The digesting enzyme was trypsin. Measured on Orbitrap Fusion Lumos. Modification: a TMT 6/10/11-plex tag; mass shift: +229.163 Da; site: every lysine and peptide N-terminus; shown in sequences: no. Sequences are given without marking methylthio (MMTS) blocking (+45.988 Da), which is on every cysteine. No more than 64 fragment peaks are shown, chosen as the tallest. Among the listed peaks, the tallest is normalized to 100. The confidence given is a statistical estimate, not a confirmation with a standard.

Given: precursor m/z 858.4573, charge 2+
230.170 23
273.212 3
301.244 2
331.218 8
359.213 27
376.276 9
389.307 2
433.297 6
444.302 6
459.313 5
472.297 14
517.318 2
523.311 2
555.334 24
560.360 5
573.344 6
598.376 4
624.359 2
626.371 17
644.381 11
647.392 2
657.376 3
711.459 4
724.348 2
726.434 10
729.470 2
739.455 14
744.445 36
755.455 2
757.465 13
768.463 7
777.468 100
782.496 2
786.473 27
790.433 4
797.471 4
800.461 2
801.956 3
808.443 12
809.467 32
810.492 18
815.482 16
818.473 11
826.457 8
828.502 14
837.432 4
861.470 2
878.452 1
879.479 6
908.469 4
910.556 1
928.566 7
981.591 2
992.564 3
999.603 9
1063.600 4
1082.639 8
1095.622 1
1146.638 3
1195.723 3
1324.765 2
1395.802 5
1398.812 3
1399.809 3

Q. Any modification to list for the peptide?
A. Yes, as follows: phosphorylation on T3 and oxidation on M10.

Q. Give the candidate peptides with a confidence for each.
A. EIT[Phospho]ALAPSTM[Oxidation]K
Posterior probability: 0.99
Runners-up: none

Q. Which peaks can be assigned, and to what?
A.
230.170  tag ion
331.218  a1
359.213  b1
376.276  y1
444.302  a2
459.313  y2-CH4SO
472.297  b2
523.311  y2
555.334  b3-H3PO4
560.360  y3-CH4SO
624.359  y3
626.371  b4-H3PO4
647.392  y4-CH4SO
724.348  b4
739.455  b5-H3PO4
744.445  y5-CH4SO
790.433  y5-H2O
808.443  y5
809.467  p-H3PO4^2+
810.492  b6-H3PO4
815.482  y6-CH4SO
826.457  p-CH4SO^2+
837.432  b5
861.470  y6-H2O
879.479  y6
908.469  b6
928.566  y7-CH4SO
992.564  y7
999.603  y8-CH4SO
1063.600  y8
1095.622  b9-H3PO4
1146.638  y9-H3PO4

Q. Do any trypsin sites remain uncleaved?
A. Zero missed sites.

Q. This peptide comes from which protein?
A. Actin, cytoplasmic 2 (Actg1, P63260), residues 316 to 326 (not unique: other genes encoding it, 5).

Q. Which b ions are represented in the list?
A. b1, b2, b4, b5 and b6.

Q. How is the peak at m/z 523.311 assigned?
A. m/z 523.311 is due to y2, that is, the last 2 residues (MK), charge 1+.